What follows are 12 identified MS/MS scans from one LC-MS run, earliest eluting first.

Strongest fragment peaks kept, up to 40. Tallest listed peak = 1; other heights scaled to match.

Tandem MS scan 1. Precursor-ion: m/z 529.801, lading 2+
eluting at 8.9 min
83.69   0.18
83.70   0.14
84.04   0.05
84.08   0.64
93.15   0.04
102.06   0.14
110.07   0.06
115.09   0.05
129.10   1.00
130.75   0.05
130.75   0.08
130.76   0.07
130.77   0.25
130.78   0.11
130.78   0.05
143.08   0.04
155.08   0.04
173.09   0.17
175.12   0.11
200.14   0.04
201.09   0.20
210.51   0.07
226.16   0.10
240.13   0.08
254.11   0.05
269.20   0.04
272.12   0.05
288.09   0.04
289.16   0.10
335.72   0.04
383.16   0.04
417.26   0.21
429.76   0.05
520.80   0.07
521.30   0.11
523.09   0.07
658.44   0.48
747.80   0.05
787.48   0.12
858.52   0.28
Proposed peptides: {"EAAEKLKNR": 0.99}
Intensity explained: 50% | Bond coverage: 6 of 8 | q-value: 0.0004 | Order not shown by the fragments: E1-A2, K5-L6
What each peak is: 84.04 -> Imm-E-H2O; 84.08 -> Imm-K-NH3; 102.06 -> a1; 173.09 -> a2; 175.12 -> y1; 201.09 -> b2; 254.11 -> b3-H2O; 272.12 -> b3; 289.16 -> y2; 383.16 -> b4-H2O; 417.26 -> y3; 429.76 -> y7 2+; 520.80 -> parent-H2O 2+; 658.44 -> y5; 787.48 -> y6; 858.52 -> y7

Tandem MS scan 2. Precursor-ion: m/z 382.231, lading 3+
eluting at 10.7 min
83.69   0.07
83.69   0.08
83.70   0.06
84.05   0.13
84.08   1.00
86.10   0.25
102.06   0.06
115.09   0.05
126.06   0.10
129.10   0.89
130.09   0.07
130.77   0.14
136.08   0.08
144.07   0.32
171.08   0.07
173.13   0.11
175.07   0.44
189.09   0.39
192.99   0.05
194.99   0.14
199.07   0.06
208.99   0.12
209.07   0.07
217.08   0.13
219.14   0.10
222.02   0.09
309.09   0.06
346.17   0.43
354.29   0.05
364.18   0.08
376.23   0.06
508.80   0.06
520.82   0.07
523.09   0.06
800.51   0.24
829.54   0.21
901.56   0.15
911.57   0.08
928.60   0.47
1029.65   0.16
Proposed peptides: {"DTVKRLREK": 0.90}
Intensity explained: 55% | Bond coverage: 3 of 8 | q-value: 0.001 | Order not shown by the fragments: K4-K9
What each peak is: 84.05 -> Imm-E-H2O; 84.08 -> Imm-K-NH3; 86.10 -> Imm-L/I; 102.06 -> Imm-E; 129.10 -> y1-H2O; 130.09 -> y1-NH3; 189.09 -> a2; 199.07 -> b2-H2O; 217.08 -> b2; 376.23 -> parent-H2O 3+; 829.54 -> y6; 911.57 -> y7-NH3; 928.60 -> y7; 1029.65 -> y8

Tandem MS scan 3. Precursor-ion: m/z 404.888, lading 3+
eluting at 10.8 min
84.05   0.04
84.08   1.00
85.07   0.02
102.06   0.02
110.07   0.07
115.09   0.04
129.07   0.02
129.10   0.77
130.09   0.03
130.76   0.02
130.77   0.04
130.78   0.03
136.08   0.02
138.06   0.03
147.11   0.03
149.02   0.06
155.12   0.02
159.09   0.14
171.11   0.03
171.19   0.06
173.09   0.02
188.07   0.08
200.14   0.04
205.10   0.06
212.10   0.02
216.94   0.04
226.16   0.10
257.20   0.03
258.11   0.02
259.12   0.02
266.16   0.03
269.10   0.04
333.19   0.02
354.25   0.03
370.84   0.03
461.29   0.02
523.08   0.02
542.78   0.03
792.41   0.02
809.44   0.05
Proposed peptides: {"KSSTPNHKKW": 0.90}
Intensity explained: 44% | Bond coverage: 5 of 9 | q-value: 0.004 | Order not shown by the fragments: S2-T4, P5-H7
What each peak is: 84.08 -> Imm-K-NH3; 110.07 -> Imm-H; 159.09 -> Imm-W; 205.10 -> y1; 333.19 -> y2; 461.29 -> y3; 542.78 -> y9 2+; 792.41 -> y6-NH3; 809.44 -> y6

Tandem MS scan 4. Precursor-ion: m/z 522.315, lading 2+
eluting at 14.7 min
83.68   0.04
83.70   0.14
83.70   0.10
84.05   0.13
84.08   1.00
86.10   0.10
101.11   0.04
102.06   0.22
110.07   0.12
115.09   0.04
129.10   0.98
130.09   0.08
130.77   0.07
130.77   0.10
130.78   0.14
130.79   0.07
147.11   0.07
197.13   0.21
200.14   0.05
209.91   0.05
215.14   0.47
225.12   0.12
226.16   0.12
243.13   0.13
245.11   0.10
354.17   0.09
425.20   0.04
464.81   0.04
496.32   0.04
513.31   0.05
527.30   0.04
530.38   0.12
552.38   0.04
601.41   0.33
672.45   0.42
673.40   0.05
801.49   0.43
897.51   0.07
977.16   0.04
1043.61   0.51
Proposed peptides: {"ELEAAVRKK": 0.99}
Intensity explained: 70% | Bond coverage: 5 of 8 | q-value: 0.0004 | Order not shown by the fragments: E1-L2, V6-K8
What each peak is: 84.05 -> Imm-E-H2O; 84.08 -> Imm-K-NH3; 86.10 -> Imm-L/I; 101.11 -> Imm-K; 102.06 -> a1; 129.10 -> y1-H2O; 130.09 -> y1-NH3; 147.11 -> y1; 215.14 -> a2; 225.12 -> b2-H2O; 243.13 -> b2; 354.17 -> b3-H2O; 425.20 -> b4-H2O; 513.31 -> parent-H2O 2+; 530.38 -> y4; 601.41 -> y5; 672.45 -> y6; 801.49 -> y7; 897.51 -> b8

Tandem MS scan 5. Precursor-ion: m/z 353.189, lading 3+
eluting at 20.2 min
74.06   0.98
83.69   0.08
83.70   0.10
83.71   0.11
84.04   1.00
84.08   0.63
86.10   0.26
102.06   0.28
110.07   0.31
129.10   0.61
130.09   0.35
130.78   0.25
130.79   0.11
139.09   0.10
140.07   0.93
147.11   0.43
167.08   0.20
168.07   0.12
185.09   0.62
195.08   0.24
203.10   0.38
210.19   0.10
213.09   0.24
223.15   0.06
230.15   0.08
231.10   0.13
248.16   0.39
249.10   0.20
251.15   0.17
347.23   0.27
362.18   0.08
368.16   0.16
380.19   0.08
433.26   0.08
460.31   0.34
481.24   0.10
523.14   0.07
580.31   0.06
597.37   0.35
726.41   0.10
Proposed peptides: {"ETTEHLVTK": 0.99}
Intensity explained: 70% | Bond coverage: 7 of 8 | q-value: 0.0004 | Order not shown by the fragments: E1-T2
What each peak is: 74.06 -> y1 2+; 84.04 -> Imm-E-H2O; 84.08 -> Imm-K-NH3; 86.10 -> Imm-L/I; 102.06 -> a1; 110.07 -> Imm-H; 129.10 -> y1-H2O; 130.09 -> y1-NH3; 147.11 -> y1; 203.10 -> a2; 213.09 -> b2-H2O; 223.15 -> int HL-CO; 230.15 -> y2-H2O; 231.10 -> b2; 248.16 -> y2; 251.15 -> int HL; 347.23 -> y3; 362.18 -> int EHL-H2O; 368.16 -> int TEH; 380.19 -> int EHL; 460.31 -> y4; 481.24 -> int TEHL; 597.37 -> y5; 726.41 -> y6

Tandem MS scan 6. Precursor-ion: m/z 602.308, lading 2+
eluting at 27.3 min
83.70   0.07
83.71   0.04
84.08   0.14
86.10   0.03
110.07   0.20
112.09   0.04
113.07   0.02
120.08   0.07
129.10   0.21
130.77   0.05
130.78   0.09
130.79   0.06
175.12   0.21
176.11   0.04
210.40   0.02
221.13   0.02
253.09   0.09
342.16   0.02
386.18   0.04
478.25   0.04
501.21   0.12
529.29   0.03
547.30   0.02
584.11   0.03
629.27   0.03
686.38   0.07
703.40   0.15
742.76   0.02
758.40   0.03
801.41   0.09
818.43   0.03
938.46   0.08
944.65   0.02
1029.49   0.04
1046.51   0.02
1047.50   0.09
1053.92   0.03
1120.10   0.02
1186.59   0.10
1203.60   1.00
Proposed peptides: {"FTHDQIMRR": 0.99}
Intensity explained: 37% | Bond coverage: 5 of 8 | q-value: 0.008 | Order not shown by the fragments: F1-T2, I6-R8
What each peak is: 86.10 -> Imm-L/I; 110.07 -> Imm-H; 112.09 -> Imm-R-NH3; 120.08 -> Imm-F; 175.12 -> y1; 221.13 -> a2; 386.18 -> b3; 478.25 -> y7 2+; 501.21 -> b4; 529.29 -> int QIMR; 629.27 -> b5; 686.38 -> y5-NH3; 703.40 -> y5; 801.41 -> y6-NH3; 818.43 -> y6; 938.46 -> y7-NH3; 1029.49 -> b8

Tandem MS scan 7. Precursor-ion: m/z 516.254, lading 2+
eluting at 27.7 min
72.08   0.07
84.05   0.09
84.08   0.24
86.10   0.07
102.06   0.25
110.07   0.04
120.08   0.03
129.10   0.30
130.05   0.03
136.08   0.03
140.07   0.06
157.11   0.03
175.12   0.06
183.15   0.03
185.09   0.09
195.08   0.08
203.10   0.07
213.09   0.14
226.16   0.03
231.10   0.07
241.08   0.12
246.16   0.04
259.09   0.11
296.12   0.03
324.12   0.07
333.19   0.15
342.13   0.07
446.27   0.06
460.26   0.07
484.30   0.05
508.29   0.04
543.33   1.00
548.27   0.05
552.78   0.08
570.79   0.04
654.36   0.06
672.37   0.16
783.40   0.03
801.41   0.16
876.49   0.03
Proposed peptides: {"ETEEPLSAR": 0.99}
Intensity explained: 65% | Bond coverage: 7 of 8 | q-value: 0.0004 | Order not shown by the fragments: E1-T2
What each peak is: 84.05 -> Imm-E-H2O; 86.10 -> Imm-L/I; 102.06 -> a1; 157.11 -> y1-H2O; 175.12 -> y1; 203.10 -> a2; 213.09 -> b2-H2O; 231.10 -> b2; 241.08 -> int EE-H2O; 246.16 -> y2; 259.09 -> int EE; 333.19 -> y3; 342.13 -> b3-H2O; 446.27 -> y4; 543.33 -> y5; 654.36 -> y6-H2O; 672.37 -> y6; 783.40 -> y7-H2O; 801.41 -> y7

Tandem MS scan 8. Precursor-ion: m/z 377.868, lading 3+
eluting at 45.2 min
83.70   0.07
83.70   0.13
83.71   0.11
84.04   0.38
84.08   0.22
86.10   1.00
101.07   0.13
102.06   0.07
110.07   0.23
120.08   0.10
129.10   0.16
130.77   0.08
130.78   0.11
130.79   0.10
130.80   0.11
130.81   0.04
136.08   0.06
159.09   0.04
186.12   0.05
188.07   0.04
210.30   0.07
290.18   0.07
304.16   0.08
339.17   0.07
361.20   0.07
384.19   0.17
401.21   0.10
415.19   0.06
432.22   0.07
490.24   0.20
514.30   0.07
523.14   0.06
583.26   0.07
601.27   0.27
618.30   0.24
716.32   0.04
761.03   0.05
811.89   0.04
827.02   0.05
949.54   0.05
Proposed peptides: {"KGSQLQERW": 0.99}
Intensity explained: 59% | Bond coverage: 5 of 8 | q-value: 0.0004 | Order not shown by the fragments: K1-G2, S3-Q4, R8-W9
What each peak is: 84.04 -> Imm-E-H2O; 84.08 -> Imm-K-NH3; 86.10 -> Imm-L/I; 101.07 -> Imm-Q; 102.06 -> Imm-E; 159.09 -> Imm-W; 186.12 -> b2; 361.20 -> y2; 384.19 -> b4-NH3; 401.21 -> b4; 490.24 -> y3; 514.30 -> b5; 601.27 -> y4-NH3; 618.30 -> y4

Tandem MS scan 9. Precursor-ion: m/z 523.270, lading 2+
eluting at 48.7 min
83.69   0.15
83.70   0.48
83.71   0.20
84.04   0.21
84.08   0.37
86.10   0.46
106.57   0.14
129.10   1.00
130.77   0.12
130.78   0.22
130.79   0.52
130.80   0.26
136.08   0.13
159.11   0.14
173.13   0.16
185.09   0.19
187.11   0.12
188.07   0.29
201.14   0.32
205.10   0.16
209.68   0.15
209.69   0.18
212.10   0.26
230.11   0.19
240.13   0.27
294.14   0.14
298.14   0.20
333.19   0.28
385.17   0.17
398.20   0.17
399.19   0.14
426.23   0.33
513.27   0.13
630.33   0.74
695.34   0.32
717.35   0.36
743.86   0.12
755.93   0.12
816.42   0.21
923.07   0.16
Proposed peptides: {"QTVSPAEKW": 0.99}
Intensity explained: 41% | Bond coverage: 6 of 8 | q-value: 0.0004 | Order not shown by the fragments: Q1-T2, A6-E7
What each peak is: 84.04 -> Imm-E-H2O; 84.08 -> Imm-K-NH3; 205.10 -> y1; 212.10 -> b2-H2O; 230.11 -> b2; 298.14 -> int PAE; 333.19 -> y2; 385.17 -> int SPAE; 398.20 -> b4-H2O; 399.19 -> b4-NH3; 426.23 -> int PAEK; 513.27 -> b5; 630.33 -> y5; 695.34 -> b7-H2O; 717.35 -> y6; 816.42 -> y7

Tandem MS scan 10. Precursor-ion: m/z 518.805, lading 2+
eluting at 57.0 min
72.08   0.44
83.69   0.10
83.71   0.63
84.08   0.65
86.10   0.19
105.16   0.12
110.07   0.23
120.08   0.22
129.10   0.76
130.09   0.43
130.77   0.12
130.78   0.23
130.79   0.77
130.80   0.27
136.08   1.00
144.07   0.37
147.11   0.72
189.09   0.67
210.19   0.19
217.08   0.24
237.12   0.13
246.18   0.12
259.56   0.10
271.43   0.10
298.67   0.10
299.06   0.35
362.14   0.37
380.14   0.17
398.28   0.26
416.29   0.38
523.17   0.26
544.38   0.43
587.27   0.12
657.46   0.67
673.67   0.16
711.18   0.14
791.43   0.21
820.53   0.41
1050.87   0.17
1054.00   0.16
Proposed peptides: {"DTYLKGLVK": 0.99}
Intensity explained: 61% | Bond coverage: 6 of 8 | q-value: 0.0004 | Order not shown by the fragments: D1-T2, G6-L7
What each peak is: 72.08 -> Imm-V; 84.08 -> Imm-K-NH3; 86.10 -> Imm-L/I; 129.10 -> y1-H2O; 130.09 -> y1-NH3; 136.08 -> Imm-Y; 147.11 -> y1; 189.09 -> a2; 217.08 -> b2; 246.18 -> y2; 362.14 -> b3-H2O; 380.14 -> b3; 398.28 -> y4-H2O; 416.29 -> y4; 544.38 -> y5; 657.46 -> y6; 791.43 -> b7; 820.53 -> y7

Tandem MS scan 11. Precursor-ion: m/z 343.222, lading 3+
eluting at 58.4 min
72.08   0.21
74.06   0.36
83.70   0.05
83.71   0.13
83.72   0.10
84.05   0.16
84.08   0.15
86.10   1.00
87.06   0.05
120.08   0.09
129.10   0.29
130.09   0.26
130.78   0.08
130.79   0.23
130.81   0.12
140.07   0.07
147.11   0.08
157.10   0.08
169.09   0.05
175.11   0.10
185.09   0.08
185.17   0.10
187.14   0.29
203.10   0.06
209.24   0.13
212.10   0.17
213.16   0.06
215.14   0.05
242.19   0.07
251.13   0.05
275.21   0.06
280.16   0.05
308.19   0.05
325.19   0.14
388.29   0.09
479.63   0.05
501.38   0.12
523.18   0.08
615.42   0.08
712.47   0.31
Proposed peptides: {"TTLPNILKK": 0.99}
Intensity explained: 66% | Bond coverage: 7 of 8 | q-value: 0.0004 | Order not shown by the fragments: none
What each peak is: 74.06 -> y1 2+; 84.08 -> Imm-K-NH3; 86.10 -> Imm-L/I; 87.06 -> Imm-N; 129.10 -> y1-H2O; 130.09 -> y1-NH3; 147.11 -> y1; 175.11 -> a2; 185.09 -> b2-H2O; 187.14 -> int TL-CO; 203.10 -> b2; 212.10 -> int PN; 215.14 -> int TL; 242.19 -> int LK; 275.21 -> y2; 325.19 -> int LPN; 388.29 -> y3; 501.38 -> y4; 615.42 -> y5; 712.47 -> y6

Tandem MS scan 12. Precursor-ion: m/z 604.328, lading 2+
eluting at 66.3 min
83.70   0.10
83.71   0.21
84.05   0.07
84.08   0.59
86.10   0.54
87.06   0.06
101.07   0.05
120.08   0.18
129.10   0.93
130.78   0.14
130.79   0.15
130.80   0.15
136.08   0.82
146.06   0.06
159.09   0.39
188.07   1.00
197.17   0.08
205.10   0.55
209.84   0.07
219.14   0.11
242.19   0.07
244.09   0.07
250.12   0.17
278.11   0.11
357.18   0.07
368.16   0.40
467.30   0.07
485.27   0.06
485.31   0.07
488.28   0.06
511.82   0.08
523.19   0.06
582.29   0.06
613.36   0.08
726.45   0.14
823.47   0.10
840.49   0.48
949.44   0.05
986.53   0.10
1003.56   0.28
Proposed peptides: {"KIKDQLNYW": 0.99}
Intensity explained: 61% | Bond coverage: 6 of 8 | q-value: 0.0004 | Order not shown by the fragments: K1-I2, K3-D4
What each peak is: 84.05 -> Imm-Q-NH3; 84.08 -> Imm-K-NH3; 86.10 -> Imm-L/I; 87.06 -> Imm-N; 101.07 -> Imm-Q; 136.08 -> Imm-Y; 159.09 -> Imm-W; 205.10 -> y1; 242.19 -> b2; 244.09 -> int DQ; 250.12 -> int NY-CO; 278.11 -> int NY; 357.18 -> int DQL; 368.16 -> y2; 467.30 -> b4-H2O; 485.27 -> int IKDQ; 485.31 -> b4; 613.36 -> b5; 726.45 -> b6; 823.47 -> b7-NH3; 840.49 -> b7; 949.44 -> y7-NH3; 986.53 -> b8-NH3; 1003.56 -> b8

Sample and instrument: Species sampled: Homo sapiens. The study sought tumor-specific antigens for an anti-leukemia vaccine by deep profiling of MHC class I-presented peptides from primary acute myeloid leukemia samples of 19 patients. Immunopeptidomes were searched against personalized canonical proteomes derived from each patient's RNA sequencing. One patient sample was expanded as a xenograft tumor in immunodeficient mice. Protease: none. Instrument | Q Exactive HF.